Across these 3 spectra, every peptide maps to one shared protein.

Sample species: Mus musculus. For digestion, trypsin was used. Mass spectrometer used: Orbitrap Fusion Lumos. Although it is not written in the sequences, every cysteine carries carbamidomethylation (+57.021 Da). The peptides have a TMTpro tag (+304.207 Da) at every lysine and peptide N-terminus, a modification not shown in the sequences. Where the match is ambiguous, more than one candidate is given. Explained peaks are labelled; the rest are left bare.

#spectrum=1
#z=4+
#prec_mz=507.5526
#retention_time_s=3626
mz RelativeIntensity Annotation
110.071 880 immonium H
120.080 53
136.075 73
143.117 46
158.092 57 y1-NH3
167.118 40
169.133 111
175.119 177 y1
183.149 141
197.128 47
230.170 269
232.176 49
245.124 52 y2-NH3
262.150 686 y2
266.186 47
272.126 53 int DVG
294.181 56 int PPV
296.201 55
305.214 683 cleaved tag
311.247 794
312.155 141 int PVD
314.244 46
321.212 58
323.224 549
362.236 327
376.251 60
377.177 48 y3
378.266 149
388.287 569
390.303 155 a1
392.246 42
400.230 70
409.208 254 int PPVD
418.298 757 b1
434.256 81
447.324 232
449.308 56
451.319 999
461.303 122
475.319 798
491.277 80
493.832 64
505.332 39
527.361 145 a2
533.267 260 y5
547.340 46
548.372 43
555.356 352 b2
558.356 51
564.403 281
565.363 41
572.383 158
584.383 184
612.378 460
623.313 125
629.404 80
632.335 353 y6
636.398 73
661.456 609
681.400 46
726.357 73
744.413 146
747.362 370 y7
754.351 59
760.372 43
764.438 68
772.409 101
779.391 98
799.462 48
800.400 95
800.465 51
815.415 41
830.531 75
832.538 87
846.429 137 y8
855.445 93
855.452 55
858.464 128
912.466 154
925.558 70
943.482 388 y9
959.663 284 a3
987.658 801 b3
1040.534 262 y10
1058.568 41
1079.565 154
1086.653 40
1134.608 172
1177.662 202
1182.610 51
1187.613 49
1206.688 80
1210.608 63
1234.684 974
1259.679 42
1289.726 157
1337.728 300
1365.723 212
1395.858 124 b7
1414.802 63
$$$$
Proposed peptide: LHKPPVDVGVDSR
Estimated probability: 99%

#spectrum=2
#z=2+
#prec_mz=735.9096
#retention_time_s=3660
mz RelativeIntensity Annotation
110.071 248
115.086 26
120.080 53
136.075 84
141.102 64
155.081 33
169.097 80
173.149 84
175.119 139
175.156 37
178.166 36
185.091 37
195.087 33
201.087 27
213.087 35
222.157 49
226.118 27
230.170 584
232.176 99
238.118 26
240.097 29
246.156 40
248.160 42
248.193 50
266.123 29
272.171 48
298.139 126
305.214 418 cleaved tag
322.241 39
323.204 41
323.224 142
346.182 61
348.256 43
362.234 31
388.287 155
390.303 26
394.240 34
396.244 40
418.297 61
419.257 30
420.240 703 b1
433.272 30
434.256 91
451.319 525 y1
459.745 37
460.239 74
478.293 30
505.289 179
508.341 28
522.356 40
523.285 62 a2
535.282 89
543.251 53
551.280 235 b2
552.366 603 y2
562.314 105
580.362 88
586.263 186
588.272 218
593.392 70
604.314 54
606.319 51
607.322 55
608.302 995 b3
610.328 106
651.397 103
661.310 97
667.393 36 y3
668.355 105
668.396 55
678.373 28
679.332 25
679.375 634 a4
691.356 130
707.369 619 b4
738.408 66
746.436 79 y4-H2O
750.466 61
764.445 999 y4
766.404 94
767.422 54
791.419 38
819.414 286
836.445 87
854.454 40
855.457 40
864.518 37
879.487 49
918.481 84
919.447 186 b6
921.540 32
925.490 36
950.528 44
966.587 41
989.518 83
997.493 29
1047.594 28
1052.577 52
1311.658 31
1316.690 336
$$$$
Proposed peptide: DMGVPDTK
Estimated probability: 99%

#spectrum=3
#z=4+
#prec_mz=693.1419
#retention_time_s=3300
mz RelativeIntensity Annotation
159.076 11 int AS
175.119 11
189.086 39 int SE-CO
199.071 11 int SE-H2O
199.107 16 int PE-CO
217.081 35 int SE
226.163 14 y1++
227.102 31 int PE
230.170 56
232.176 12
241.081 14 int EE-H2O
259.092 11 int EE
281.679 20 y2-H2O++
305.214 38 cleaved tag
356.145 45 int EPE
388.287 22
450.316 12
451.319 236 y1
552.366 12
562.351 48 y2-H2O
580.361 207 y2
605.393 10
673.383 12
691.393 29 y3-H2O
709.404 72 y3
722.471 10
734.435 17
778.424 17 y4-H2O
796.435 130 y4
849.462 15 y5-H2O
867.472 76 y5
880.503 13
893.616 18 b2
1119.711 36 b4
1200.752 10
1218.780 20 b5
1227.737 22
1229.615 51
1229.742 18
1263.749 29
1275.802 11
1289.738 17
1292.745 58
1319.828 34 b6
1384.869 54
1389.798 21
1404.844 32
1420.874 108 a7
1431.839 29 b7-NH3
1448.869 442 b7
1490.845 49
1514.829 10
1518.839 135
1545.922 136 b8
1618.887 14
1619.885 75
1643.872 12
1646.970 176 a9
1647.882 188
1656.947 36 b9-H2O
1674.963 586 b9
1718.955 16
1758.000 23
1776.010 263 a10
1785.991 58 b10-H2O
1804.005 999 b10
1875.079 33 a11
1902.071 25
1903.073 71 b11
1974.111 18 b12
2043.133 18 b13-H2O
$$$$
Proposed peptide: KRPEVTEPEEVASEEK
Estimated probability: 99%

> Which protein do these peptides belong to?
Monocarboxylate transporter 4 (Slc16a3, P57787).

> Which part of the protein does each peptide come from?
DMGVPDTK (259-266), KRPEVTEPEEVASEEK (418-433), LHKPPVDVGVDSR (434-446).

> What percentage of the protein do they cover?
Sequence coverage: 37/470 residues, 8%.